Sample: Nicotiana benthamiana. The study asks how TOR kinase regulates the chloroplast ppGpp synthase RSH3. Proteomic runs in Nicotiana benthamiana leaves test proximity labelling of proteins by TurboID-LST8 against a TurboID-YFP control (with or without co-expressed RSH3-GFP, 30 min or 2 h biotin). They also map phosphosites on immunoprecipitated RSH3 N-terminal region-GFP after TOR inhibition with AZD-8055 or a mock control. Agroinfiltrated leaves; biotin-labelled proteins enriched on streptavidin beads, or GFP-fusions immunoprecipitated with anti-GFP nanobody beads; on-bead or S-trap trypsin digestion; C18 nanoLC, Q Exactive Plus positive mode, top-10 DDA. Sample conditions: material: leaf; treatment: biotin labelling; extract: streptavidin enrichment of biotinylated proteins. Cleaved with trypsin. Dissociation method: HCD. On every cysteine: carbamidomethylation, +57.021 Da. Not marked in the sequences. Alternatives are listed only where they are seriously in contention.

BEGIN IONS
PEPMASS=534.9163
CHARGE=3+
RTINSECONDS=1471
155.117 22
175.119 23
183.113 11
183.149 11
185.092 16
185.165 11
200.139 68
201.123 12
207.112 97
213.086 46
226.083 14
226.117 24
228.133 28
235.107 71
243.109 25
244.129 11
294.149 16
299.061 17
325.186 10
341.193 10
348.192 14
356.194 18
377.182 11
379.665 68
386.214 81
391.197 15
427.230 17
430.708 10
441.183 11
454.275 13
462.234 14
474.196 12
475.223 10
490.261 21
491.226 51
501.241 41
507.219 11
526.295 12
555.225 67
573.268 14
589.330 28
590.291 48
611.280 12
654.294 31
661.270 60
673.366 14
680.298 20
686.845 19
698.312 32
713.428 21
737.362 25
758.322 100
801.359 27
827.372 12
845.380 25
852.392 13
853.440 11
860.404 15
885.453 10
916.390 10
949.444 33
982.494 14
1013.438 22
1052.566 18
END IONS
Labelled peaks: [(294.149, "y2"), (441.183, "y3"), (555.225, "y4"), (654.294, "y5"), (801.359, "y6"), (916.390, "y7"), (1013.438, "y8"), (507.219, "y8^2"), (235.107, "b2"), (348.192, "b3"), (462.234, "b4"), (590.291, "b5"), (949.444, "b8"), (377.182, "y3-64"), (491.226, "y4-64"), (737.362, "y6-64"), (852.392, "y7-64"), (475.223, "y8-64^2"), (573.268, "b5-17"), (207.112, "a2"), (356.194, "int LNQ")]
Proposed peptide: AYLNQPDFVNM[+15.9949]M[+15.9949]K
Confidence: 99%
Elemental formula: C70H107N17O22S2 | Theoretical neutral mass: 1601.7218 Da | Precursor error: +3.3 ppm | Matched intensity: 37% | Bonds covered: 10 of 12 | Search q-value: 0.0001 | Measured neutral mass: 1601.727 Da | Residues whose order the peaks leave open: A1-Y2, M12-K13
Probably co-isolated: KDFGYSFPCDGPGR, 3+, precursor 534.91. Ions: y1 175.119, b2 244.129, y4 386.214, b3 391.197, y5 501.241, b5 611.280, y6 661.270, b6 698.312, y7 758.322, b7 845.380